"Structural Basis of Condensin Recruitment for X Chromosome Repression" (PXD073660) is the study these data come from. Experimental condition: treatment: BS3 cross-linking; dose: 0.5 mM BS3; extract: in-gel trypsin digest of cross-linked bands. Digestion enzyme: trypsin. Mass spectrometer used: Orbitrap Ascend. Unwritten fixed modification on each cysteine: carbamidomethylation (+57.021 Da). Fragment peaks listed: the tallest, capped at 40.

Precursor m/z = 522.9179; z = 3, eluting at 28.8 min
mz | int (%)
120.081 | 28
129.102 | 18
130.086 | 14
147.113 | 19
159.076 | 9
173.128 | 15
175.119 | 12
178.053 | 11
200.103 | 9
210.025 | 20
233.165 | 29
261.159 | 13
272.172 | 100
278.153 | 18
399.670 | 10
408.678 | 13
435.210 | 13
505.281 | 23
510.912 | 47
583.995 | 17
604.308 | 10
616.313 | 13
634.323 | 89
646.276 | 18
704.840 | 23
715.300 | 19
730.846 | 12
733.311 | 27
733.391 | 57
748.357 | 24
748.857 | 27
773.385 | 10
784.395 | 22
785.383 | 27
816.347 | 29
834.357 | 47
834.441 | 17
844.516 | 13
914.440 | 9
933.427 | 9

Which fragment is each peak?
147.113 (y1 +K); 278.153 (y2 +M); 505.281 (y4 +NL); 634.323 (y5 +E); 733.391 (y6 +V); 834.441 (y7 +T); 704.840 (y12^2); 748.357 (y13^2 +S); 159.076 (b2 +AS); 646.276 (b6); 733.311 (b7 +S); 834.357 (b8 +T); 933.427 (b9 +V); 129.102 (y1-H2O); 130.086 (y1-NH3); 616.313 (y5-H2O); 715.300 (b7-H2O); 816.347 (b8-H2O); 408.678 (b8-H2O^2); 748.857 (y13^2 isotope)

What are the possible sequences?
1. ASERDSSTVENLMK: 0.99

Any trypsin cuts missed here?
1 skipped, after R4.

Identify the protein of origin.
Condensin complex subunit 1 (dpy-28, Q9U2M1), residues 774 to 787.

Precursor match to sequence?
We calculate m/z 522.9191, so the error is -2.3 ppm.